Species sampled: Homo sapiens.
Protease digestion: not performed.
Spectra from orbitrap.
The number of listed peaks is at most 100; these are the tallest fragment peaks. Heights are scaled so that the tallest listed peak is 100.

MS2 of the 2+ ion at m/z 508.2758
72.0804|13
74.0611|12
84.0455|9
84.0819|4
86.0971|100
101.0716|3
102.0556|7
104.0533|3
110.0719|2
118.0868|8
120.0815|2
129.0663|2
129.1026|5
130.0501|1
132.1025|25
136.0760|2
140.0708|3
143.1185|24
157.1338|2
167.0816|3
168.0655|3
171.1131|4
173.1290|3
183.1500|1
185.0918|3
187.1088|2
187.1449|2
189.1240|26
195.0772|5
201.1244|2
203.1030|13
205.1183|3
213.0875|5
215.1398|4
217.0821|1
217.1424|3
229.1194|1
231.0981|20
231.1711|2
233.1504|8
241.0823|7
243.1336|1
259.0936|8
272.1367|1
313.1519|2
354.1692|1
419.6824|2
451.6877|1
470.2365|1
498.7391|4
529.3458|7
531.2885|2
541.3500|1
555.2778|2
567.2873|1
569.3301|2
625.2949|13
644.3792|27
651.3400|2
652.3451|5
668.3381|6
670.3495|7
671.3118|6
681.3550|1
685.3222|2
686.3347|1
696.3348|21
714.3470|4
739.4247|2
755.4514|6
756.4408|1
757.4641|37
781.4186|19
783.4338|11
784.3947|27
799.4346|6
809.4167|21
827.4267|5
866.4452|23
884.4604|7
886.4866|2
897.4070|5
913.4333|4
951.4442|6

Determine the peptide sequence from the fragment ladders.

The precursor at m/z 508.2758, charge 2+, has a neutral mass of 1014.537 Da.

y series, read from the C-terminus, starting from water plus a proton (19.018):
y1 132.1025: +113.0847 = L/I
y2 189.1240: +57.0215 = G
y 529.3458: +340.2218 = an unassigned stretch
y 644.3792: +115.0334 = D
y 757.4641: +113.0849 = L/I
Gap from the last y ion to MH+: 258.08 = a mass that would fit E + E

b series | from N-terminus | start H+ (1.007):
b2 259.0936: +258.0863 = a mass that would fit E + E
b 714.3470: +455.2534 = an unassigned stretch
b 827.4267: +113.0797 = L/I
b 884.4604: +57.0337 = G
How far from the last b ion to MH+ minus water? 113.07 = L/I

From b 714.3470, y 529.3458 and the neutral mass: 227.14 = perhaps A + R, or L/I + N, or Q + V (order unknown)

Together the steps give <gap 258.0863>LD<gap 227.14>LGL, with each open stretch written as its mass. Mass does not tell L from I, so L stands for either.

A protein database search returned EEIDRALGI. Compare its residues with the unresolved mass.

258.0863: EE, 258.085 by calculation
227.14: RA, 227.138 by calculation
The peptide's calculated mass is 1014.535 Da.

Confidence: 99%
Peak labels:
132.1025 → y1
189.1240 → y2
529.3458 → y5
644.3792 → y6
757.4641 → y7
886.4866 → y8
259.0936 → b2
714.3470 → b6
827.4267 → b7
884.4604 → b8
171.1131 → y2-H2O
241.0823 → b2-H2O
354.1692 → b3-H2O
625.2949 → b5-H2O
313.1519 → b5-H2O^2
696.3348 → b6-H2O
809.4167 → b7-H2O
866.4452 → b8-H2O
102.0556 → a1
231.0981 → a2
799.4346 → a7
201.1244 → internal-ID-CO
215.1398 → internal-EI-CO
229.1194 → internal-ID
243.1336 → internal-EI
272.1367 → internal-DR
84.0455 → immonium E-H2O
86.0971 → immonium L/I